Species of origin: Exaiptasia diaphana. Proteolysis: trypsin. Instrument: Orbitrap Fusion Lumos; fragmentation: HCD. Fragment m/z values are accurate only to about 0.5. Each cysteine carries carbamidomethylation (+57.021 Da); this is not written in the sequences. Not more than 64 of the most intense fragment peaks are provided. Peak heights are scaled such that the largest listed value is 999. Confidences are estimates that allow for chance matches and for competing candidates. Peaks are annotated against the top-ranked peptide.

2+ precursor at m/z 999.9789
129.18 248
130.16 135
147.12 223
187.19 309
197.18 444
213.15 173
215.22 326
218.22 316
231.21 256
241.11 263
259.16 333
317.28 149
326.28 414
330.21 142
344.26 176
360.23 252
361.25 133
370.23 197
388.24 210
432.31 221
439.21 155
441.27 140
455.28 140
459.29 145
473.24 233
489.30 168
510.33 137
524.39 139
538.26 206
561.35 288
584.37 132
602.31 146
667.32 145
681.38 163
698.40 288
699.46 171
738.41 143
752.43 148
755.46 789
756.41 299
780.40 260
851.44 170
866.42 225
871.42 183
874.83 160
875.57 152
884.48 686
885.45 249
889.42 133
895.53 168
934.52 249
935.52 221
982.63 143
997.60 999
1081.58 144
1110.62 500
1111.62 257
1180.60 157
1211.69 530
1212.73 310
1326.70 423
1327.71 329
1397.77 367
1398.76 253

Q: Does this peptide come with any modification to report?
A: No reportable modification.

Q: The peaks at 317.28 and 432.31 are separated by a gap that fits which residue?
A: The gap is 115.03, which matches aspartate (D), residue mass 115.03.

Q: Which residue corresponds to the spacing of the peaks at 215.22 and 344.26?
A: The spacing comes out at 129.04. That corresponds to glutamate (E), residue mass 129.04.

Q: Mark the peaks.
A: y1 147.12 | y2 218.22 | y3 317.28 | y4 432.31 | y5 561.35 | y6 698.40 | y7 755.46 | y8 884.48 | y9 997.60 | y10 1110.62 | y11 1211.69 | y12 1326.70 | y13 1397.77 | b2 215.22 | b3 344.26 | b4 473.24 | b5 602.31 | b8 889.42 | y1-H2O 129.18 | y6-NH3 681.38 | y7-NH3 738.41 | y8-H2O 866.42 | b2-H2O 197.18 | b3-H2O 326.28 | b4-H2O 455.28 | b5-H2O 584.37 | b8-H2O 871.42 | a2 187.19 | y6 isotope 699.46 | y7 isotope 756.41 | y8 isotope 885.45 | y10 isotope 1111.62 | y11 isotope 1212.73 | y12 isotope 1327.71 | y13 isotope 1398.76

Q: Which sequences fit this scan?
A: LTEEEADTILEGHEDVAK (99%)

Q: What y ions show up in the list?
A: y1, y2, y3, y4, y5, y6, y7, y8, y9, y10, y11, y12 and y13.

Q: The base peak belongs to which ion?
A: The peak at m/z 997.60 is assigned to y9, which represents the last 9 residues (LEGHEDVAK), charge 1+.

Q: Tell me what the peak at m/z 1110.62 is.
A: m/z 1110.62 is identified as y10, representing the last 10 residues (ILEGHEDVAK), charge 1+.

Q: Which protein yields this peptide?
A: EF-hand domain-containing protein (A0A913X7K1), residues 116 to 133.